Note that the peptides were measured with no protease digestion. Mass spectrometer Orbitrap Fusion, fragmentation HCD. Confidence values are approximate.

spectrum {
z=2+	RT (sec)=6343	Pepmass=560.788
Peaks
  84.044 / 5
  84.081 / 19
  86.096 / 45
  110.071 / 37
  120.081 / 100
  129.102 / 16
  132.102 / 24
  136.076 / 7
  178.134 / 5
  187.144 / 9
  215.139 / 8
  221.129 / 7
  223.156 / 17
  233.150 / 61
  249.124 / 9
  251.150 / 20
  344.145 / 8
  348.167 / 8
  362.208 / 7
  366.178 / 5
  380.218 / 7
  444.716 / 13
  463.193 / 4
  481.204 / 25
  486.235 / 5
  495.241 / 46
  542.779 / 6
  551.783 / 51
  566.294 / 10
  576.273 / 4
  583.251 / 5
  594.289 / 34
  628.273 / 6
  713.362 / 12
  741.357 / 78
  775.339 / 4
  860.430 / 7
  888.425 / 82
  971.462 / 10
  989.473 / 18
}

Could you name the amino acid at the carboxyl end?
Leucine or isoleucine, symbol L/I.

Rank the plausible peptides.
- HLDDLFFTL (almost certain)

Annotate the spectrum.
* 86.096 = immonium L/I
* 110.071 = immonium H
* 120.081 = immonium F
* 132.102 = y(1)
* 215.139 = y(2)-H2O
* 221.129 = FT-CO internal
* 223.156 = a(2)
* 233.150 = y(2)
* 249.124 = FT internal
* 251.150 = b(2)
* 344.145 = LDD internal
* 348.167 = b(3)-H2O
* 362.208 = y(3)-H2O
* 366.178 = b(3)
* 380.218 = y(3)
* 444.716 = b(7) 2+
* 463.193 = b(4)-H2O
* 481.204 = b(4)
* 486.235 = b(8)-H2O 2+
* 495.241 = b(8) 2+
* 551.783 = prec-H2O 2+
* 566.294 = a(5)
* 576.273 = b(5)-H2O
* 594.289 = b(5)
* 713.362 = a(6)
* 741.357 = b(6)
* 860.430 = a(7)
* 888.425 = b(7)
* 971.462 = b(8)-H2O
* 989.473 = b(8)